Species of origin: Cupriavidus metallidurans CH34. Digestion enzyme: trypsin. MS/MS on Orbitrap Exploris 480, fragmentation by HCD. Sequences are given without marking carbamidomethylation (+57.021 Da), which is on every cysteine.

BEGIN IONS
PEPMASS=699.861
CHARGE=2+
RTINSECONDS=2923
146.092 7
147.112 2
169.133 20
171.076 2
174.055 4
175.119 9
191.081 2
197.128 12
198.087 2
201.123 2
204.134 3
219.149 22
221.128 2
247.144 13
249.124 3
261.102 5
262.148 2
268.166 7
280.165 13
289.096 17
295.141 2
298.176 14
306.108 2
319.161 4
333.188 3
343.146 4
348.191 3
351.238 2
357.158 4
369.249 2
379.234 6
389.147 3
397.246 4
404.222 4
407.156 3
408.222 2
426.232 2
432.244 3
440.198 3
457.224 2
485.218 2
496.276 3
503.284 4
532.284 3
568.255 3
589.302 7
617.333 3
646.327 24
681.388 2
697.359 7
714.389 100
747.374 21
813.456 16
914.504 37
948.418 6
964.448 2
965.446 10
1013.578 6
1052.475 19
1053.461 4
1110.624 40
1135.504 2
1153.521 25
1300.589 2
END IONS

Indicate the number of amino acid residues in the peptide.
Residues: 14.

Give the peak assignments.
169.13 -> int. PV-CO | 175.12 -> y1 | 197.13 -> int. PV | 201.12 -> int. VT | 261.10 -> a3 | 280.17 -> int. PVT-H2O | 289.10 -> b3 | 298.18 -> int. PVT | 357.16 -> int. CPV | 397.25 -> int. PVTV | 426.23 -> int. PGATV | 457.22 -> a5 | 485.22 -> b5 | 568.26 -> b6-H2O | 617.33 -> y6 | 697.36 -> y7-NH3 | 714.39 -> y7 | 813.46 -> y8 | 914.50 -> y9 | 1013.58 -> y10 | 1110.62 -> y11

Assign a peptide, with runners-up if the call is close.
AGCPVTVPGATVNR
Certainty: confident

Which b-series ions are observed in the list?
b3 and b5.

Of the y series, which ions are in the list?
y1, y6, y7, y8, y9, y10 and y11.

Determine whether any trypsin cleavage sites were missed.
Count: 0.